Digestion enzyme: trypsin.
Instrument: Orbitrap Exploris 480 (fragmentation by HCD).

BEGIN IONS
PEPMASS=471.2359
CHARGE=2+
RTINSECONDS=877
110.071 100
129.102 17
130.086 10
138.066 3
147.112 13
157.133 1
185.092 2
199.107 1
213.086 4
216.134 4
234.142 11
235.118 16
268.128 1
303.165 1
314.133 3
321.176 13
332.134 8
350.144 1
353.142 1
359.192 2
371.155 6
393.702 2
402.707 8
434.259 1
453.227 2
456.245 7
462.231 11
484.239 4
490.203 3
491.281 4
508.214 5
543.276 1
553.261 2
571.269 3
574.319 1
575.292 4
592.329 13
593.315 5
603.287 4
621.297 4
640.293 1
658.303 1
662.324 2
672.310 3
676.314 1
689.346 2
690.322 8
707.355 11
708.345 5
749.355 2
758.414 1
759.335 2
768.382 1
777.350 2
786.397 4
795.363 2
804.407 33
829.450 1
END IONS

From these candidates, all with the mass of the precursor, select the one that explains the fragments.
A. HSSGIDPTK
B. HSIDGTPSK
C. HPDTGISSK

The peptide is HPDTGISSK (C).

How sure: secure
Assigned peaks:
147.112,y1 +K
234.142,y2 +S
321.176,y3 +S
434.259,y4 +I
491.281,y5 +G
592.329,y6 +T
707.355,y7 +D
804.407,y8 +P
402.707,y8²⁺
235.118,b2 +HP
350.144,b3 +D
508.214,b5 +TG
621.297,b6 +I
795.363,b8 +SS
129.102,y1-H2O
130.086,y1-NH3
216.134,y2-H2O
303.165,y3-H2O
574.319,y6-H2O
689.346,y7-H2O
786.397,y8-H2O
393.702,y8-H2O²⁺
332.134,b3-H2O
490.203,b5-H2O
603.287,b6-H2O
690.322,b7-H2O
777.350,b8-H2O
462.231,precursor-H2O²⁺
185.092,internal PD-CO
213.086,internal PD
314.133,internal PDT
359.192,internal TGIS
371.155,internal PDTG
484.239,internal PDTGI
571.269,internal PDTGIS
110.071,imm. H